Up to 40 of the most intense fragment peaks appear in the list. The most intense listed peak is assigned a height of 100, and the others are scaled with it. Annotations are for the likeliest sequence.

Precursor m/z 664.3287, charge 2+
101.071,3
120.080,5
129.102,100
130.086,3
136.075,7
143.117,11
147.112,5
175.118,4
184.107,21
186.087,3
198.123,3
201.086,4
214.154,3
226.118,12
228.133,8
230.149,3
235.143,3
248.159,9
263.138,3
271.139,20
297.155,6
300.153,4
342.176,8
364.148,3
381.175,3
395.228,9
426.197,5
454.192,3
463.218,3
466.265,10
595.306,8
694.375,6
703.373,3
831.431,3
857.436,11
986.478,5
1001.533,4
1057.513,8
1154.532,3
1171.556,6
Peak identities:
  147.112 y1
  248.159 y2
  395.228 y3
  466.265 y4
  595.306 y5
  694.375 y6
  857.436 y7
  986.478 y8
  1057.513 y9
  1171.556 y10
  271.139 b2
  342.176 b3
  130.086 y1-NH3
  230.149 y2-H2O
  1154.532 y10-NH3
  454.192 b4-NH3
  129.102 a1
  186.087 int(NA)
  201.086 int(AE)
  235.143 int(YV-CO)
  263.138 int(YV)
  300.153 int(VEA)
  364.148 int(AEY)
  463.218 int(AEYV)
  120.080 imm(F)
  136.075 imm(Y)
Interpretation: (+57.02)-VNAEYVEAFTK, highly likely, 85%
Modifications: carbamidomethylation on the N-terminus
Elemental formula: C60H90N14O20
Precursor mass error: -2.1 ppm
Explained intensity: 74%
Cleavages seen: 10 of 10
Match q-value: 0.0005
Stretches of unproven order: none

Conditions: Proteins were cut into peptides with trypsin. Fragmentation by HCD; spectra measured on Q Exactive HF.